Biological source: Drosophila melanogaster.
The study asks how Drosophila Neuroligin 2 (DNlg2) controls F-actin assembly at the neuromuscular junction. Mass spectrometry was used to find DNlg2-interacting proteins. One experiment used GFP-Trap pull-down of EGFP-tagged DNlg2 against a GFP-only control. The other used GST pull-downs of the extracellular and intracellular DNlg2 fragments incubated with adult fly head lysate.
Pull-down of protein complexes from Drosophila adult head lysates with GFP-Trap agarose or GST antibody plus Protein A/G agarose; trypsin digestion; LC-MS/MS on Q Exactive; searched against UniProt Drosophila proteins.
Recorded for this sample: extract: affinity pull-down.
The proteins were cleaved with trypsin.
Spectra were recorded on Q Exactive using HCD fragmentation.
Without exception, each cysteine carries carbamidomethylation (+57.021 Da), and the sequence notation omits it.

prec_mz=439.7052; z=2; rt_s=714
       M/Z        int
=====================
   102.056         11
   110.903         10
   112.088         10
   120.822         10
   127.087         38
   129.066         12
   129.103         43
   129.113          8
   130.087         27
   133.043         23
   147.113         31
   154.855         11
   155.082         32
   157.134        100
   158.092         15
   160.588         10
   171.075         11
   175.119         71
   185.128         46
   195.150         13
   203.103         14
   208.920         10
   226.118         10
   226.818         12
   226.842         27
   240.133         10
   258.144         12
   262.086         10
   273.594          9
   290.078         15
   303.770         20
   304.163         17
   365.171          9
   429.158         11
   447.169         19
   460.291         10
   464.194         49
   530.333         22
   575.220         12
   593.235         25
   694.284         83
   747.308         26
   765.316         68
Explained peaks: 175.119 (y1), 304.163 (y2), 464.194 (y3), 593.235 (y4), 694.284 (y5), 765.316 (y6), 185.128 (b2), 158.092 (y1-NH3), 447.169 (y3-NH3), 575.220 (y4-H2O), 747.308 (y6-H2O), 157.134 (a2), 102.056 (E immonium), 112.088 (R-NH3 immonium), 129.113 (R immonium), 133.043 (C(cam) immonium)
Candidate: LATECER (confidence 99%)
Modifications: only the fixed ones; Precursor error: -0.6 ppm; Bonds covered: 6 of 6; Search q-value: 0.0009; Protein match: Kinesin heavy chain (Khc, P17210); Position in protein: 437-443; Taxon: Drosophila melanogaster; Precursor neutral mass: 877.396 Da; Order not fixed by the main ion series: none